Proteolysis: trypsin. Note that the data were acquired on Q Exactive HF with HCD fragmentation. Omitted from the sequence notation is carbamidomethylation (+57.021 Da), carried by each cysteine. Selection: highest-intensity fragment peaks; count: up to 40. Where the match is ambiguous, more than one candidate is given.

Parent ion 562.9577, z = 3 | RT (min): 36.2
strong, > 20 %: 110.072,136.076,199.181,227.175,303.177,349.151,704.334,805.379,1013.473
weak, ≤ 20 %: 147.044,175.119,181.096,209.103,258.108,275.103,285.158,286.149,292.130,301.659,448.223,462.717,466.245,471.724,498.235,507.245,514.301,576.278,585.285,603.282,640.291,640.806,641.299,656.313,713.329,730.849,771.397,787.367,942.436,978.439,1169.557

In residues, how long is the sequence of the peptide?
A total of 16 residues.

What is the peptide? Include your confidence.
LIYQGVAHTTGGADQR (prob. 99%)

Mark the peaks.
ion	m/z
y1	175.12
y2	303.18
y6	603.28
y7	704.33
y8	805.38
y9	942.44
y9++	471.72
y10	1013.47
y10++	507.25
y12	1169.56
y12++	585.29
y14++	730.85
b2	227.18
y2-NH3	286.15
y8-H2O	787.37
y9-H2O++	462.72
y10-H2O++	498.24
y12-H2O++	576.28
y13-NH3++	640.81
a2	199.18
int(AH)	209.10
int(QGV)	285.16
int(YQ)	292.13
int(YQG)	349.15
imm(H)	110.07
imm(Y)	136.08

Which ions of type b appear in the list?
b2.